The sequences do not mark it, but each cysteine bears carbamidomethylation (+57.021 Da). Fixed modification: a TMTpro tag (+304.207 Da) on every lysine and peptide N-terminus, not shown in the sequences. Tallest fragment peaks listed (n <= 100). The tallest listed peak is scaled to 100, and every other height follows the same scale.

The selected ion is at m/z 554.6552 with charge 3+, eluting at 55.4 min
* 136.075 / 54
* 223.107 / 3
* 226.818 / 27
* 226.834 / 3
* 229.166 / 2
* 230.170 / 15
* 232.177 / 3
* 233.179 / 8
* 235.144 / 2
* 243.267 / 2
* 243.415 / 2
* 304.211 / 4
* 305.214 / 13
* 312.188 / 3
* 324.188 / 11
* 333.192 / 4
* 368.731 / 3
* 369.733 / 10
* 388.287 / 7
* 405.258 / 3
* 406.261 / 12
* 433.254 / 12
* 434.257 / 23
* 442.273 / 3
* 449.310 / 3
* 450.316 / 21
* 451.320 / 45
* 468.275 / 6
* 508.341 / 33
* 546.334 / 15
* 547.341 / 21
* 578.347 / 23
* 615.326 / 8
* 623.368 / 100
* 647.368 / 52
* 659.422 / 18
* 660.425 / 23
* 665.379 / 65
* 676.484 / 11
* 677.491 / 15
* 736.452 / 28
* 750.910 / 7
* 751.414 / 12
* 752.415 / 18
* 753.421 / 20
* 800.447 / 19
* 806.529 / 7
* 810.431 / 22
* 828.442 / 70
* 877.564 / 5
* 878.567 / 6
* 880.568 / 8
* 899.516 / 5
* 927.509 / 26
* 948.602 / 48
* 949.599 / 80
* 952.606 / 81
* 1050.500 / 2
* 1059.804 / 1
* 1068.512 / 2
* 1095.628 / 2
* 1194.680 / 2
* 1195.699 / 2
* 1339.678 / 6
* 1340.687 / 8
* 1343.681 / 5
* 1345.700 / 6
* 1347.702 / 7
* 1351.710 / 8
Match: YVVEEMRK, probability 90%
PTMs: only the fixed ones | Precursor mass error: -1.8 ppm | Share of listed intensity explained: 13% | Cleavages seen: 6 of 7 | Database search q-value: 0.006 | Stretches of unproven order: V3-E4
Peak assignments: y1+ (451.320), y2++ (304.211), y3++ (369.733), y4++ (434.257), y6+ (1095.628), y7+ (1194.680), b1+ (468.275), imm(Y) (136.075), intact tag (305.214)

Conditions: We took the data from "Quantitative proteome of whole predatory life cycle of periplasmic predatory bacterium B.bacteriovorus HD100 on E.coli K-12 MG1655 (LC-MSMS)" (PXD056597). The sample comes from Bdellovibrio bacteriovorus HD100. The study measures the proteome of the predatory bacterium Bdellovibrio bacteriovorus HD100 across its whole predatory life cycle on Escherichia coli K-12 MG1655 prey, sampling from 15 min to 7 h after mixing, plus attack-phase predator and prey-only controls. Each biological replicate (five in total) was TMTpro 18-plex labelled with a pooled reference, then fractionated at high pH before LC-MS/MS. The digesting enzyme was trypsin. MS/MS acquired on Orbitrap Fusion Lumos.